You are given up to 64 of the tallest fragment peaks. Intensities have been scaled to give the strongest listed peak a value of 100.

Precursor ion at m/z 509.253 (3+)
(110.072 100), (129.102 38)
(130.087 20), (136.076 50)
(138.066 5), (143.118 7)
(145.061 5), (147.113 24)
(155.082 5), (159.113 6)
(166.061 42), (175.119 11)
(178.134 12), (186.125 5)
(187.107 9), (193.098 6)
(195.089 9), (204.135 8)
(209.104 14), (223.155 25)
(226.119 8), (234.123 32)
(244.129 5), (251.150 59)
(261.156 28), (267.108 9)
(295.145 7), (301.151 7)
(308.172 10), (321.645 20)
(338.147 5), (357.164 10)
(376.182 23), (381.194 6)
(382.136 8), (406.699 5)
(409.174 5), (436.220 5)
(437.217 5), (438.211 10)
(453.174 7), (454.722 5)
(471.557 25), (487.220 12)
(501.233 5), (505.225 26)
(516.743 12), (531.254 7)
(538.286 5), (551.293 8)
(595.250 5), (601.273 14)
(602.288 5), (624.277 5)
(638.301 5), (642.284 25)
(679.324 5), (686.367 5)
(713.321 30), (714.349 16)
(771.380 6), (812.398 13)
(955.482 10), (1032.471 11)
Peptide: LHGSVGYVAHEN(+0.98)GGK
Chance of being right: 99%
Also possible: none
PTMs: deamidation on N12 | Monoisotopic mass: 1524.7321 Da | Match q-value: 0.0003 | Species: Caenorhabditis elegans | Measured neutral mass: 1524.737 Da
Peak identities:
mz,ion
110.072,imm(H)
129.102,y1-H2O
130.087,y1-NH3
136.076,imm(Y)
145.061,int(GS)
147.113,y1
186.125,y2-H2O
187.107,y2-NH3
195.089,int(HG)
204.135,y2
209.104,int(AH)
223.155,a2
244.129,y3-NH3
251.150,b2
261.156,y3
267.108,int(HE)
301.151,int(GSVG)
308.172,b3
321.645,y6^2
338.147,int(AHE)
357.164,y7^2
376.182,y4
382.136,int(HEN(+0.98))
406.699,y8^2
437.217,int(VAHE)
453.174,int(AHEN(+0.98))
471.557,y14^3
487.220,y5-H2O
505.225,y5
516.743,y10^2
551.293,b6
601.273,y12-NH3^2
624.277,y6-H2O
638.301,y13^2
642.284,y6
713.321,y7
1032.471,y10

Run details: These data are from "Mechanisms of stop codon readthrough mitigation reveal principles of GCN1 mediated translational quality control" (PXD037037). Species in the dataset: Caenorhabditis elegans and Homo sapiens. Peptides were generated by digestion with trypsin. Spectra were recorded on Q Exactive HF using HCD fragmentation.